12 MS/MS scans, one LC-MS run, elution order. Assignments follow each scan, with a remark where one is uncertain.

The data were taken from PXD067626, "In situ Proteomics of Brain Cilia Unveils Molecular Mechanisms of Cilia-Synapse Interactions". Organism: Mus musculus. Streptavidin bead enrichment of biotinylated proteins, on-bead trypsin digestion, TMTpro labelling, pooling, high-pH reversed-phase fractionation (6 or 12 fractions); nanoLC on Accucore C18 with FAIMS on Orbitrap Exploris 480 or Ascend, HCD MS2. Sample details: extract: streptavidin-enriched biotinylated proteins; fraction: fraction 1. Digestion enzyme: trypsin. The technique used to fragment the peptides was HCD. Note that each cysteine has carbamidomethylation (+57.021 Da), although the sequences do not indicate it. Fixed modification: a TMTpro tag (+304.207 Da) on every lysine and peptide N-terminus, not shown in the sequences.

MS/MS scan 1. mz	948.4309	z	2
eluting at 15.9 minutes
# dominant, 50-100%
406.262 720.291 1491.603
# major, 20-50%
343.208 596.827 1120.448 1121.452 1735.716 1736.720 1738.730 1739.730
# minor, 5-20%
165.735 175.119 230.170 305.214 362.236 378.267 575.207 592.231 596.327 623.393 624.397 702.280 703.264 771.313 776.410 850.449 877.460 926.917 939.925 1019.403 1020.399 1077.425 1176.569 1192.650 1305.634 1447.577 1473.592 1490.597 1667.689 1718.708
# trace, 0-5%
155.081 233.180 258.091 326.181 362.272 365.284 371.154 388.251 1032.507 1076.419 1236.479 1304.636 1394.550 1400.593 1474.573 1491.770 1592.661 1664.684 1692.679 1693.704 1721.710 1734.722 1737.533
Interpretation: TPGTDTPSDQPCCR (highly likely)
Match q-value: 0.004
Labelled peaks: 175.119 y1, 305.214 whole tag, 371.154 int. PGTD, 378.267 a1, 406.262 b1, 575.207 y4-NH3, 592.231 y4, 703.264 y5-NH3, 720.291 y5, 776.410 b5, 877.460 b6, 939.925 prec-NH3++, 1019.403 y8, 1020.399 y8 isotope, 1120.448 y9, 1176.569 b9, 1304.636 b10, 1490.597 y13

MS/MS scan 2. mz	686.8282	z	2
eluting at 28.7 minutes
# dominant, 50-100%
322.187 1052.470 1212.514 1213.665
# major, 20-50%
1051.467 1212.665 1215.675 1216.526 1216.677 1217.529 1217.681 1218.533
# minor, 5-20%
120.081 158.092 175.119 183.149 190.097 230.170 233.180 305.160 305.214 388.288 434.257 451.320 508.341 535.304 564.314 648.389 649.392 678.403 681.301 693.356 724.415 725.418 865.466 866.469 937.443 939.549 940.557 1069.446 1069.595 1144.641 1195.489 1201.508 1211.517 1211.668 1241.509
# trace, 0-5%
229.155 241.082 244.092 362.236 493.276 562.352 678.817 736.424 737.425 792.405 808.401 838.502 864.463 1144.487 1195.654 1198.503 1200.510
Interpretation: unknown

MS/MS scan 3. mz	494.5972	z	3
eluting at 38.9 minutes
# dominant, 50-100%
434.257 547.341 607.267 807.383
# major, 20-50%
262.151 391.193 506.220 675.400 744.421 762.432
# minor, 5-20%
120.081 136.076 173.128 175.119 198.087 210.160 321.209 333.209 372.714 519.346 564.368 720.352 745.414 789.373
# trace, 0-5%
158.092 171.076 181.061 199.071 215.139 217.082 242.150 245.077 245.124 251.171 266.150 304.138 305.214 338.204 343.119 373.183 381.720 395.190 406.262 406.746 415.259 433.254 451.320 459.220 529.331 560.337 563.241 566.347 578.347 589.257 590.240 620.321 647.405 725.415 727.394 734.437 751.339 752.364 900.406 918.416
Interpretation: EIQSITDESR (almost certain)
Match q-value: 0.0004
Labelled peaks: 158.092 y1-NH3, 175.119 y1, 199.071 int. TD-H2O, 215.139 int. IT, 217.082 int. TD, 242.150 int. IQ, 245.077 int. DE, 245.124 y2-NH3, 262.151 y2, 304.138 y5++, 305.214 whole tag, 373.183 y3-H2O, 391.193 y3, 395.190 y7-H2O++, 406.262 a1, 434.257 b1, 459.220 y8-H2O++, 506.220 y4, 519.346 a2, 529.331 b2-H2O, 547.341 b2, 589.257 y5-H2O, 590.240 y5-NH3, 607.267 y5, 647.405 a3, 675.400 b3, 720.352 y6, 734.437 a4, 744.421 b4-H2O, 762.432 b4, 789.373 y7-H2O, 807.383 y7, 918.416 y8-NH3

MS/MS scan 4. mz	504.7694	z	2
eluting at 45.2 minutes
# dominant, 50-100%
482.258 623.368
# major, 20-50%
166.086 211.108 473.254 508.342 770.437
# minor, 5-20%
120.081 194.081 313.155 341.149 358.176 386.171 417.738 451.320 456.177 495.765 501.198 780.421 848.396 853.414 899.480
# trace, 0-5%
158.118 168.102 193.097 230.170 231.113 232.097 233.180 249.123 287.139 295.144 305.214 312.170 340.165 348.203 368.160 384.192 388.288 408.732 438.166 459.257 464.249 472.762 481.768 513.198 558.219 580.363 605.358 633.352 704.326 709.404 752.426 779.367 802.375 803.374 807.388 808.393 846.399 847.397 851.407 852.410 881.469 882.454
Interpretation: unidentified

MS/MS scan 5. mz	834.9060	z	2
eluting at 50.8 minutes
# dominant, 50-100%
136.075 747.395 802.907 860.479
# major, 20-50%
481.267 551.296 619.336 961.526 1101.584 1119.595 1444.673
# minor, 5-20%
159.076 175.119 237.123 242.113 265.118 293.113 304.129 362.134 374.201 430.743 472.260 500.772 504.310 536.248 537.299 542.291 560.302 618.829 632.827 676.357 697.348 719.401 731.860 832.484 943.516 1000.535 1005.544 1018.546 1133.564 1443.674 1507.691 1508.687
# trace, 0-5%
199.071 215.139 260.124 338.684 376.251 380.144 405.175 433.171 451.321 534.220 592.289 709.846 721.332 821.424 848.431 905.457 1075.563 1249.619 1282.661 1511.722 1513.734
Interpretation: GDDELAIDVM(ox)DR (highly likely)
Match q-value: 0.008
Labelled peaks: 175.119 y1, 536.248 y4, 592.289 b3, 721.332 b4, 802.907 prec-CH4SO++, 905.457 b6, 1000.535 b7-H2O, 1018.546 b7, 1133.564 b8

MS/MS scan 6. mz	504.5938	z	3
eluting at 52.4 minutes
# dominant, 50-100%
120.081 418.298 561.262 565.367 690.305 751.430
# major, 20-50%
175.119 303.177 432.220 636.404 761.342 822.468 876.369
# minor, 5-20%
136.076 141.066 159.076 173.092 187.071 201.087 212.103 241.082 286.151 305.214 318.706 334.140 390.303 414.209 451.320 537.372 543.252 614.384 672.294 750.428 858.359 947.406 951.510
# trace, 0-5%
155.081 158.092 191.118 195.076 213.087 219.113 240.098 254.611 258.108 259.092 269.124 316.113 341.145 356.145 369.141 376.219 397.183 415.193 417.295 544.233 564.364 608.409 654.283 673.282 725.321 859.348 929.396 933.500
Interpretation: LFADAEEEQR (almost certain)
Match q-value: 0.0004
Labelled peaks: 120.081 immonium F, 158.092 y1-NH3, 159.076 int. AD-CO, 173.092 int. AE-CO, 175.119 y1, 187.071 int. AD, 191.118 int. FA-CO, 201.087 int. AE, 219.113 int. FA, 240.098 int. EQ-H2O, 241.082 int. EE-H2O, 258.108 int. EQ, 259.092 int. EE, 286.151 y2-NH3, 303.177 y2, 305.214 whole tag, 316.113 int. DAE, 334.140 int. FAD, 390.303 a1, 414.209 y3-H2O, 415.193 y3-NH3, 418.298 b1, 432.220 y3, 537.372 a2, 543.252 y4-H2O, 544.233 y4-NH3, 561.262 y4, 565.367 b2, 608.409 a3, 636.404 b3, 672.294 y5-H2O, 673.282 y5-NH3, 690.305 y5, 751.430 b4, 761.342 y6, 822.468 b5, 858.359 y7-H2O, 859.348 y7-NH3, 876.369 y7, 929.396 y8-H2O, 933.500 b6-H2O, 947.406 y8, 951.510 b6

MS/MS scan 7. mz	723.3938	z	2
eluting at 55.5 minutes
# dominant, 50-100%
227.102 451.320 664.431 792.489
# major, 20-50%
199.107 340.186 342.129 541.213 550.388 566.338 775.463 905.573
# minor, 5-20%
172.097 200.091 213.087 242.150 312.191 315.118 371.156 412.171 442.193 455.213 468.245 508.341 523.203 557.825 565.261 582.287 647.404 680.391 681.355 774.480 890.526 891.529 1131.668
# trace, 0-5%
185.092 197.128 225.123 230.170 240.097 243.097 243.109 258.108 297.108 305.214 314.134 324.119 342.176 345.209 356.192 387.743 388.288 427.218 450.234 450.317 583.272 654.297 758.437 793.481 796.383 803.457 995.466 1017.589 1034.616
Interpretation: unidentified

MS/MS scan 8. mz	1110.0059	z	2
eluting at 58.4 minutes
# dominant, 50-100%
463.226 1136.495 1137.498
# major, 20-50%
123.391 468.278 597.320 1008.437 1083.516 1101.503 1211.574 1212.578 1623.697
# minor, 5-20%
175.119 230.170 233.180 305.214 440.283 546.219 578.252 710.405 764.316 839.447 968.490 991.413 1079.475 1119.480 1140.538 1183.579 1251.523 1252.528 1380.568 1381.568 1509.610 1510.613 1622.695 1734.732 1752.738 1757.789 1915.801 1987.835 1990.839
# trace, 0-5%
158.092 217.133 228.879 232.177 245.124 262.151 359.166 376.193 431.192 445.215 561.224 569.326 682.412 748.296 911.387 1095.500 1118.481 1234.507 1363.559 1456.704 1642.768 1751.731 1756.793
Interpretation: YELEEDGAPFGEDSNSR (almost certain)
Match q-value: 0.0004
Labelled peaks: 158.092 y1-NH3, 175.119 y1, 245.124 y2-NH3, 262.151 y2, 305.214 whole tag, 359.166 y3-NH3, 376.193 y3, 431.192 int. PFGE, 440.283 a1, 445.215 y4-H2O, 463.226 y4, 468.278 b1, 546.219 int. PFGED, 561.224 y5-NH3, 569.326 a2, 578.252 y5, 597.320 b2, 682.412 a3, 710.405 b3, 764.316 y7, 839.447 b4, 911.387 y8, 968.490 b5, 991.413 y9-NH3, 1008.437 y9, 1079.475 y10, 1083.516 b6, 1101.503 prec-NH3++, 1118.481 y11-H2O, 1119.480 y11-NH3, 1136.495 y11, 1137.498 y11 isotope, 1140.538 b7, 1183.579 a8, 1211.574 b8, 1212.578 b8 isotope, 1234.507 y12-NH3, 1251.523 y12, 1252.528 y12 isotope, 1380.568 y13, 1509.610 y14, 1622.695 y15, 1751.731 y16, 1756.793 b13

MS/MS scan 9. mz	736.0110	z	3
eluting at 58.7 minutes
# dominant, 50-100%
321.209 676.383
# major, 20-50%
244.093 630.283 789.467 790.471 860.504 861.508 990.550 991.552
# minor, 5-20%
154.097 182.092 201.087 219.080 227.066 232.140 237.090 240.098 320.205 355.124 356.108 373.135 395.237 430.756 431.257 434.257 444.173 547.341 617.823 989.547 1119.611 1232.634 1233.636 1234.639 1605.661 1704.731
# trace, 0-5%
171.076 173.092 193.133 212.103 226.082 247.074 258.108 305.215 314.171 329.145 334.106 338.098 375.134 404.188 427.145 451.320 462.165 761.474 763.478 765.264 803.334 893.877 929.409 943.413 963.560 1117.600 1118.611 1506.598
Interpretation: no confident match

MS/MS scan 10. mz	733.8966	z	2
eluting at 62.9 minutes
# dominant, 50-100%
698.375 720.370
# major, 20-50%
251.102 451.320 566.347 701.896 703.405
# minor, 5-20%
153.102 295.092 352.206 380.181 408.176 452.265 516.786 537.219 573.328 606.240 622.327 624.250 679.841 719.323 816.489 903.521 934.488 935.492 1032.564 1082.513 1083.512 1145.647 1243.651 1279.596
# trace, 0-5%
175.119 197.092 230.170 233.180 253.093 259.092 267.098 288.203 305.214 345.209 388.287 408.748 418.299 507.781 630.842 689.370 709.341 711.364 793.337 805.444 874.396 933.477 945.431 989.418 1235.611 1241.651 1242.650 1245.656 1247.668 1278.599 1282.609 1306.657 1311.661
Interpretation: unassigned

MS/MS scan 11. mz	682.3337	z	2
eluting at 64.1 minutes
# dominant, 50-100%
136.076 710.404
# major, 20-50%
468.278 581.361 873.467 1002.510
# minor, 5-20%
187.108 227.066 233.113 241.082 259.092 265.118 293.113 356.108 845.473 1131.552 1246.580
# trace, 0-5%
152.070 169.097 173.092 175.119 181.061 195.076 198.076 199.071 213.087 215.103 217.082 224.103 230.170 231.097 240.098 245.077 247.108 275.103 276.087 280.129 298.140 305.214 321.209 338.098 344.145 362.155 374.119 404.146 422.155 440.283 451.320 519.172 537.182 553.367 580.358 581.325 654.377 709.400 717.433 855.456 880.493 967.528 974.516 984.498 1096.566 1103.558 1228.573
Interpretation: YLEYEEDV (highly likely)
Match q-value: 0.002
Labelled peaks: 136.076 immonium Y, 215.103 y2-H2O, 217.082 int. ED-CO, 227.066 int. ED-H2O, 231.097 int. EE-CO, 233.113 y2, 241.082 int. EE-H2O, 245.077 int. ED, 259.092 int. EE, 265.118 int. EY-CO, 275.103 int. EY-H2O, 293.113 int. EY, 305.214 whole tag, 344.145 y3-H2O, 356.108 int. EED-H2O, 362.155 y3, 374.119 int. EED, 404.146 int. EYE-H2O, 422.155 int. EYE, 440.283 a1, 468.278 b1, 537.182 int. YEED, 553.367 a2, 581.361 b2, 710.404 b3, 845.473 a4, 855.456 b4-H2O, 873.467 b4, 974.516 a5, 984.498 b5-H2O, 1002.510 b5, 1103.558 a6, 1131.552 b6, 1228.573 b7-H2O, 1246.580 b7

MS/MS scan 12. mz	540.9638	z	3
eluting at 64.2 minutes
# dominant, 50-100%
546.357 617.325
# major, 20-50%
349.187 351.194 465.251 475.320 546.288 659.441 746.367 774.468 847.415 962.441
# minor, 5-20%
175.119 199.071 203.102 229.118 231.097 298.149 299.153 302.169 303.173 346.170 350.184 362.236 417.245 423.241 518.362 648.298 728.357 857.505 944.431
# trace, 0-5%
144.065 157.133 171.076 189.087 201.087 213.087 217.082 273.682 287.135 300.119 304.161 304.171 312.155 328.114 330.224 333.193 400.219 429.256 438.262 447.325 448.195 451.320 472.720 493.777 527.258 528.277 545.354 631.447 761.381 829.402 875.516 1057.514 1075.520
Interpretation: GLALDTEAELER (almost certain)
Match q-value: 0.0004
Labelled peaks: 175.119 y1, 189.087 int. DT-CO, 199.071 int. DT-H2O, 201.087 int. EA, 203.102 int. TE-CO, 213.087 int. TE-H2O, 217.082 int. DT, 229.118 int. LD, 231.097 int. TE, 287.135 y2-NH3, 304.161 y2, 362.236 b1, 400.219 y3-NH3, 417.245 y3, 447.325 a2, 472.720 y8-H2O++, 475.320 b2, 518.362 a3, 528.277 y4-H2O, 546.288 y4, 546.357 b3, 617.325 y5, 631.447 a4, 659.441 b4, 728.357 y6-H2O, 746.367 y6, 774.468 b5, 829.402 y7-H2O, 847.415 y7, 857.505 b6-H2O, 875.516 b6, 944.431 y8-H2O, 962.441 y8, 1057.514 y9-H2O, 1075.520 y9